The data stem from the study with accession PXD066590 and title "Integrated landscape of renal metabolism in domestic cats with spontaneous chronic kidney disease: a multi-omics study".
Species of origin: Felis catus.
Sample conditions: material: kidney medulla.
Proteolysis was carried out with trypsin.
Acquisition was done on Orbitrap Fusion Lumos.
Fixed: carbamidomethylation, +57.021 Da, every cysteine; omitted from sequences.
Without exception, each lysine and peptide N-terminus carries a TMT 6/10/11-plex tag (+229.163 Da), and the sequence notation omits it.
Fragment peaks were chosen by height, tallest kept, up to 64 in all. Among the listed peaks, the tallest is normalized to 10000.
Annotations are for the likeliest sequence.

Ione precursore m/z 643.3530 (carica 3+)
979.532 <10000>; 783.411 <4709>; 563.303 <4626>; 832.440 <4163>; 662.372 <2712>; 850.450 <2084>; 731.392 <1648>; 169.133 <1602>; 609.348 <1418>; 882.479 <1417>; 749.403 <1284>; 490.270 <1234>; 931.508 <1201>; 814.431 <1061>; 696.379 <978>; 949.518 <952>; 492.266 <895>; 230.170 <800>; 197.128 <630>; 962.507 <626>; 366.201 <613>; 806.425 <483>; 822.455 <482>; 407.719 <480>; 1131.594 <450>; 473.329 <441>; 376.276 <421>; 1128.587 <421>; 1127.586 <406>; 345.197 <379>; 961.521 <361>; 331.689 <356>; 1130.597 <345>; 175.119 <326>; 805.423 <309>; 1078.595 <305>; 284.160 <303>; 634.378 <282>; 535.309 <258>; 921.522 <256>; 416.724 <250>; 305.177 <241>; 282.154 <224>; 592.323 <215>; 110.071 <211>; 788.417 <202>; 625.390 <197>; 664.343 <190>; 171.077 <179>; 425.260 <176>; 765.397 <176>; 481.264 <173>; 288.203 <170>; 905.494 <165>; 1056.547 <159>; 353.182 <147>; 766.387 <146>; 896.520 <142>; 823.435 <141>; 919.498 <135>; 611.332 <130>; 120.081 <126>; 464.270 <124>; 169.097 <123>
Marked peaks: 175.119: y1, 288.203: y2, 425.260: y3, 609.348: y5, 305.177: y5²⁺, 696.379: y6, 783.411: y7, 882.479: y8, 979.532: y9, 490.270: y9²⁺, 1078.595: y10, 345.197: b1, 492.266: b2, 563.303: b3, 662.372: b4, 749.403: b5, 850.450: b6, 949.518: b7, 592.323: y5-NH3, 765.397: y7-H2O, 766.387: y7-NH3, 961.521: y9-H2O, 962.507: y9-NH3, 481.264: y9-H2O²⁺, 731.392: b5-H2O, 832.440: b6-H2O, 931.508: b7-H2O, 464.270: a2, 535.309: a3, 634.378: a4, 822.455: a6, 921.522: a7, 169.133: int. VP-CO, 197.128: int. VP, 284.160: int. PVS, 110.071: immonium H, 120.081: immonium F, 230.170: whole tag
Ranking:
1) DFAVSTVPVSSPSHLR 99%
PTMs: only the fixed ones; Elemental formula: C83[13C]4H139N22[15N]O26; Calculated monoisotopic mass: 1927.0366 Da; Precursor error: +0.3 ppm; Intensity explained: 85%; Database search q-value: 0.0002; Organism: Felis catus; Observed mass: 1927.037 Da